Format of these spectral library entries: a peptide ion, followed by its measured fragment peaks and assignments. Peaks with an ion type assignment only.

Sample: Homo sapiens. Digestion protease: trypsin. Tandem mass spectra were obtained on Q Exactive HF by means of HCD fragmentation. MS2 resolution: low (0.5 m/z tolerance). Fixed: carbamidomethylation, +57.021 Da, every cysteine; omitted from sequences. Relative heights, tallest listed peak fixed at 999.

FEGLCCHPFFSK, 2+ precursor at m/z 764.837
129.16	402	y1-H2O
147.15	321	y1
217.18	205	y2-NH3
234.22	440	y2
249.17	870	a2
277.13	346	b2
334.19	374	b3
381.31	397	y3
419.31	199	a4
528.28	304	y4
607.30	277	b5
625.38	999	y5
904.29	212	b7
905.45	230	y7-NH3
1082.46	328	y8
1252.47	340	y10
Probability correct: 99%